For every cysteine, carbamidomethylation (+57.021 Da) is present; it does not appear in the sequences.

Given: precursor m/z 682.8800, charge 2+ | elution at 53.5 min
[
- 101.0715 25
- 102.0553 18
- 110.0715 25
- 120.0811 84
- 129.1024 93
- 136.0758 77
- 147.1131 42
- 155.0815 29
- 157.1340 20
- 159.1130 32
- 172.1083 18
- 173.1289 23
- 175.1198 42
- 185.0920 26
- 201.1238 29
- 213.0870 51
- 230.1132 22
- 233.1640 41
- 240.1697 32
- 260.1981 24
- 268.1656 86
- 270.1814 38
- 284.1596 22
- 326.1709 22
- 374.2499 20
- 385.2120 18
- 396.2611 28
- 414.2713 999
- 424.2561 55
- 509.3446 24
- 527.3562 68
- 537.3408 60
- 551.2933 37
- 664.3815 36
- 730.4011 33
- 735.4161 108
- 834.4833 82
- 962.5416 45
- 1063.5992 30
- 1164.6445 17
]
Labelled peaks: 101.07 -> imm. Q, 136.08 -> imm. Y, 173.13 -> a2+, 175.12 -> y1+, 201.12 -> b2+, 284.16 -> b3-H2O+, 385.21 -> b4-H2O+, 551.29 -> y4+, 664.38 -> y5+, 735.42 -> y6+, 834.48 -> y7+, 962.54 -> y8+, 1063.60 -> y9+, 1164.64 -> y10+
Best candidate: ISTTQVAINYVR (confident, 99%)
Chemical formula: C60H101N17O19
Calculated monoisotopic mass: 1363.7460 Da
Mass error: -0.4 ppm
Matched intensity: 23%
Bond coverage: 8 of 11
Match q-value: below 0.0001
Species: Ectocarpus siliculosus
Order not fixed by the main ion series: I1-S2, N9-V11

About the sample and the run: Species of origin: Ectocarpus siliculosus. The sample: strain: Ec32; material: histones from isolated nuclei; extract: acid-extracted histones, SDS-PAGE gel band, protease digest. Digestion: trypsin. Acquired on Q Exactive HF-X with HCD.